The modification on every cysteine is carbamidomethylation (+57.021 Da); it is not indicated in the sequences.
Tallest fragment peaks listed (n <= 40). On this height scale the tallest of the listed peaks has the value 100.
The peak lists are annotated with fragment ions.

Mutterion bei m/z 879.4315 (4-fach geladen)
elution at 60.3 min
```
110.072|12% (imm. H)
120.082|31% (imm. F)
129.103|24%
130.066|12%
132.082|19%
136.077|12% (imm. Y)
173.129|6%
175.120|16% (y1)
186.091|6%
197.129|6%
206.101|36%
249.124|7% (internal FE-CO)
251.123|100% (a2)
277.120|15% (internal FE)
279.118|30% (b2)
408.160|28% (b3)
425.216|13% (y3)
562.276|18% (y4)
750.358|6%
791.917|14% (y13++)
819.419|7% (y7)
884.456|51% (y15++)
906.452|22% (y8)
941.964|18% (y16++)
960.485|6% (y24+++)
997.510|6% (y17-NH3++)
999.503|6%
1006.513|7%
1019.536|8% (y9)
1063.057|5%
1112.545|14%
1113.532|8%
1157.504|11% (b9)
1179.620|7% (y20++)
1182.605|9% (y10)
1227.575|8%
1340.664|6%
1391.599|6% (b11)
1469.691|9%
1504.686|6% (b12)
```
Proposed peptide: MFEIDYSRDSFLKDGQPFRYISGSIHYSR - 0.99
Modifications: none
Cleavages seen: 16 of 28
Protein: Beta-galactosidase (GLB1, P16278)
Organism: Homo sapiens
Precursor neutral mass: 3513.697 Da

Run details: Organism(s): Homo sapiens. The proteins underwent trypsin digestion. Fragmentation used: HCD.